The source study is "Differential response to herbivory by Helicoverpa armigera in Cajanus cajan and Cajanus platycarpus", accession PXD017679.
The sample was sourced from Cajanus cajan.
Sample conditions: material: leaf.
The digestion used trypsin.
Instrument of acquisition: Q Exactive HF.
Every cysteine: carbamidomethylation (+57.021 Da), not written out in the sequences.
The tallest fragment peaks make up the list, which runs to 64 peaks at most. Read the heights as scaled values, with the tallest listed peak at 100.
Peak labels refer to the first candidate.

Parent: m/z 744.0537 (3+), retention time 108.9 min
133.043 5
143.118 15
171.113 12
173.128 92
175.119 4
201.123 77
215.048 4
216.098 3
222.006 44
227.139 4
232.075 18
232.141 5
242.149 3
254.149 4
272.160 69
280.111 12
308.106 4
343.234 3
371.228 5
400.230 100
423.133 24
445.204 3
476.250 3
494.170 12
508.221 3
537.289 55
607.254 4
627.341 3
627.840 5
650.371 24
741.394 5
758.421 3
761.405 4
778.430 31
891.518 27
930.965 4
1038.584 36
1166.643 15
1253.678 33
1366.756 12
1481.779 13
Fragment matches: 175.12: y1 +R, 232.14: y2 +G, 400.23: y4 +PA, 537.29: y5 +H, 650.37: y6 +I, 778.43: y7 +Q, 891.52: y8 +I, 1038.58: y9 +F, 1166.64: y10 +Q, 1253.68: y11 +S, 627.34: y11²⁺, 1366.76: y12 +L, 1481.78: y13 +D, 741.39: y13²⁺, 201.12: b2 +SL, 272.16: b3 +A, 371.23: b4 +V, 761.41: y7-NH3, 254.15: b3-H2O, 173.13: a2, 343.23: a4, 143.12: internal-AV-CO, 171.11: internal-AV, 216.10: internal-SQ, 232.08: internal-AC, 242.15: internal-IQ, 280.11: internal-CF-CO, 308.11: internal-CF, 423.13: internal-CFD, 476.25: internal-LSQF, 494.17: internal-ACFD, 133.04: C(cam) immonium, 627.84: y11²⁺ 13C
First choice: SLAVACFDLSQFIQIHPAGR
Match probability: 0.99
Lower-ranked matches: none
Calculated monoisotopic mass: 2229.1365 Da
Intensity explained: 91%
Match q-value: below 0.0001
From protein: V-type proton ATPase subunit H (KK1_035946, A0A151RJ99)
Residues: 411-430
Taxon: Cajanus cajan
Neutral mass: 2229.139 Da
Residues whose order the peaks leave open: S1-L2, A5-F7, P17-A18